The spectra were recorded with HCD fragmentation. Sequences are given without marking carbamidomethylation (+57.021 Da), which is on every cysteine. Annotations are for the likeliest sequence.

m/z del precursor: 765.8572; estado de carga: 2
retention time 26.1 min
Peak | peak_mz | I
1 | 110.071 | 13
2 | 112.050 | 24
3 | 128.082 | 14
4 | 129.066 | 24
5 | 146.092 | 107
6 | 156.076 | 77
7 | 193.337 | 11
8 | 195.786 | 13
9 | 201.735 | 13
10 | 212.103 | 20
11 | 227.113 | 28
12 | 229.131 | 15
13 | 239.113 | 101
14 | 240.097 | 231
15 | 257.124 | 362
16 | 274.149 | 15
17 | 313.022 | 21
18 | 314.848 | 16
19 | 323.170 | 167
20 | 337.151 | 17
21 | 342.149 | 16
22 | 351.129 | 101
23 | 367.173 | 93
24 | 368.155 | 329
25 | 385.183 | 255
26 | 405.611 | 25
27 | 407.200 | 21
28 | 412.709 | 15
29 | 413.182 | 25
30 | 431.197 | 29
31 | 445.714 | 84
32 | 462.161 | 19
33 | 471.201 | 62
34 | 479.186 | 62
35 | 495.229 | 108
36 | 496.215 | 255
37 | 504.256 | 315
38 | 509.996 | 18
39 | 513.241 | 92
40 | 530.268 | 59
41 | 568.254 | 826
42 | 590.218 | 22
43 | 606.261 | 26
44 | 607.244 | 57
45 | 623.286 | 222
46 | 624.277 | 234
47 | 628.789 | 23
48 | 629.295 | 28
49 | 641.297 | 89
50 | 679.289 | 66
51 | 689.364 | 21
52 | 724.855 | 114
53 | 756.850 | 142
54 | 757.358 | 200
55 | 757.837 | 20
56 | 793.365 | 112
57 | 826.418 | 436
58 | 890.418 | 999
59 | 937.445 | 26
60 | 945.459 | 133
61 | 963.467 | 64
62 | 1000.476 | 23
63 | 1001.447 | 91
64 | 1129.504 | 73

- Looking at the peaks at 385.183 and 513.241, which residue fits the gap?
  The gap comes to 128.058. The residue that fits is glutamine (Q), residue mass 128.059.

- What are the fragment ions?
  156.08 is y1 +H, 227.11 is y2 +A, 471.20 is y4 +PM[Oxidation], 568.25 is y5 +P, 793.37 is y7 +PQ, 890.42 is y8 +P, 445.71 is y8²⁺, 257.12 is b2 +QQ, 385.18 is b3 +Q, 513.24 is b4 +Q, 641.30 is b5 +Q, 963.47 is b8 +PPQ, 407.20 is y4-CH4SO, 504.26 is y5-CH4SO, 679.29 is y6-NH3, 826.42 is y8-CH4SO, 1001.45 is y9-NH3, 1129.50 is y10-NH3, 239.11 is b2-H2O, 240.10 is b2-NH3, 367.17 is b3-H2O, 368.16 is b3-NH3, 495.23 is b4-H2O, 496.22 is b4-NH3, 623.29 is b5-H2O, 624.28 is b5-NH3, 945.46 is b8-H2O, 229.13 is a2, 756.85 is precursor-H2O²⁺, 323.17 is internal QPP, 342.15 is internal PPM[Oxidation], 413.18 is internal PPM[Oxidation]A, 110.07 is imm. H, 757.36 is precursor-H2O²⁺+i

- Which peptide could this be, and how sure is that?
    QQQQQPPQPPM[Oxidation]AH - very strong

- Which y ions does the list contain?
  y1, y2, y4, y5, y7 and y8.

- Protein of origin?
  Homeobox protein CDX-1 (CDX1, P47902), residues 217 to 229.

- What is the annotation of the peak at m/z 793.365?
  m/z 793.365: y7, the last 7 residues (PQPPMAH), charge 1+.